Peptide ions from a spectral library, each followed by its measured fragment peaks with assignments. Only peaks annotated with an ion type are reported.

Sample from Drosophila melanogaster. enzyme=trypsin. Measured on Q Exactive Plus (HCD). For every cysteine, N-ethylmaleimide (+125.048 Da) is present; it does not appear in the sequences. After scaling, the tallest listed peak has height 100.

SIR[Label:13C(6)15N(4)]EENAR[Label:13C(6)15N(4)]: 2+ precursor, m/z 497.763
173.129   100 (a2)
185.127   93 (y1)
488.753   65 (parent-H2O 2+)
86.097   62 (imm L/I)
201.124   44 (b2)
628.293   41 (y5)
370.208   38 (y3)
84.045   32 (imm E-H2O)
810.397   27 (b7)
Probability correct: 98%

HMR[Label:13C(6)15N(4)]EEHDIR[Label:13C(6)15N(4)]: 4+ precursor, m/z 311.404
110.072   100 (imm H)
298.212   57 (y2)
185.128   37 (y1)
369.183   26 (y8 3+)
277.459   23 (b6 3+)
413.239   23 (y3)
347.155   22 (b5 2+)
306.901   12 (parent-H2O 4+)
415.685   11 (b6 2+)
88.040   8 (imm D)
307.152   6 (parent-H2O 4+ M+1)
Probability correct: 98%